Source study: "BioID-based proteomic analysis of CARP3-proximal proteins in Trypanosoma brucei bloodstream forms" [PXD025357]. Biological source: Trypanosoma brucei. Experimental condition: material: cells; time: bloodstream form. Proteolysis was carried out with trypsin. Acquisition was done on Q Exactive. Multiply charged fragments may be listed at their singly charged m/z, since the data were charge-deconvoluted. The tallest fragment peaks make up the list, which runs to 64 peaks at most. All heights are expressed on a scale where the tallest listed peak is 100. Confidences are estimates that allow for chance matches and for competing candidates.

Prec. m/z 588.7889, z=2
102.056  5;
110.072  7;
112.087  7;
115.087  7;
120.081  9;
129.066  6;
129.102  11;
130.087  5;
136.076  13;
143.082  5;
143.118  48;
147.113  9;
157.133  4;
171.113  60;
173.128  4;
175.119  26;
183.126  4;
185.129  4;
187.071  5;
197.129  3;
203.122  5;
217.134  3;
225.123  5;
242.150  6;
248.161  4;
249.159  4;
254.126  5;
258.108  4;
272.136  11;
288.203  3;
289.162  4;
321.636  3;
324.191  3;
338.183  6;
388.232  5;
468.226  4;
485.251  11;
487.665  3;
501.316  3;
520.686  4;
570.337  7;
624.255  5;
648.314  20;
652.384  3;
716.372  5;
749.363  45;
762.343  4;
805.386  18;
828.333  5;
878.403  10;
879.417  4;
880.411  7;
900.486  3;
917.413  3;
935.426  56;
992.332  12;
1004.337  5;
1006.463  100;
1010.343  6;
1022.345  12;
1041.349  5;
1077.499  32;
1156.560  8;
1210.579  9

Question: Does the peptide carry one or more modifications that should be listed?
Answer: No.

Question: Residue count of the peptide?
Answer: Residues: 10.

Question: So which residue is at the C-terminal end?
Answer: Arginine [R].

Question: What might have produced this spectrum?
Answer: VAAGETYFYR
Reliability: 0.99

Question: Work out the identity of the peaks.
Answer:
- imm E, 102.056
- imm R-NH3, 112.087
- internal-AA-CO, 115.087
- imm F, 120.081
- internal-AG, 129.066
- imm Y, 136.076
- internal-AA, 143.082
- a2, 143.118
- b2, 171.113
- y1, 175.119
- internal-GE, 187.071
- b3, 242.150
- internal-AGE, 258.108
- y2, 338.183
- y3, 485.251
- y4, 648.314
- y5, 749.363
- y6, 878.403
- y7-H2O, 917.413
- y7, 935.426
- y8, 1006.463
- y9, 1077.499

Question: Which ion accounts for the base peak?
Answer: The signal at m/z 1006.463 corresponds to y8, namely the last 8 residues (AGETYFYR), charge 1+.

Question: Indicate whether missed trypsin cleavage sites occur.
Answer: There are none.

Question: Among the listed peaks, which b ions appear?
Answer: b2 and b3.

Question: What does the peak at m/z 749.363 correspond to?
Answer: The signal at m/z 749.363 corresponds to y5, namely the last 5 residues (TYFYR), charge 1+.